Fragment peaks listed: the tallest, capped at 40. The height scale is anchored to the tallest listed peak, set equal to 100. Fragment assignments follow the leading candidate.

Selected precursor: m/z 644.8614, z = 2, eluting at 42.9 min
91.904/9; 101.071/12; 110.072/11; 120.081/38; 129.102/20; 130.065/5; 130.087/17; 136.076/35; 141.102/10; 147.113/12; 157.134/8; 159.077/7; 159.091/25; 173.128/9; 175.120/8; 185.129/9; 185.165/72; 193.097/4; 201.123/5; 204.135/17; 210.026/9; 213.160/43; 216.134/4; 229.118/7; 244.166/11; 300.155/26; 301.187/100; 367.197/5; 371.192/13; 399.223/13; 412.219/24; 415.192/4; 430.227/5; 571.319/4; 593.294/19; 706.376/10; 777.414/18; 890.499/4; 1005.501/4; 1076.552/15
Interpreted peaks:
- 147.113: y1
- 244.166: y2
- 430.227: y3
- 593.294: y4
- 706.376: y5
- 777.414: y6
- 890.499: y7
- 1076.552: y9
- 213.160: b2
- 399.223: b4
- 129.102: y1-H2O
- 130.087: y1-NH3
- 412.219: y3-H2O
- 185.165: a2
- 157.134: int. LA-CO
- 185.129: int. LA
- 201.123: int. DL-CO
- 229.118: int. DL
- 300.155: int. LAD
- 371.192: int. ADLA
- 136.076: Y immonium
ID: VLADLAIYE(+57.02)PK, probability 55%
Precursor neutral mass: 1287.708 Da

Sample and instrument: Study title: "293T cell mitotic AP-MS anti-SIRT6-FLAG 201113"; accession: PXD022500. Biological source: Homo sapiens. Conditions of this sample: strain: HEK293T; material: cells; treatment: paclitaxel (mitotic arrest); time: mitosis; medium: DMEM with 10% fetal bovine serum; extract: anti-FLAG immunoprecipitation, in-gel digest. Cleavage enzyme: trypsin. Mass spectrometer Q Exactive HF, fragmentation HCD.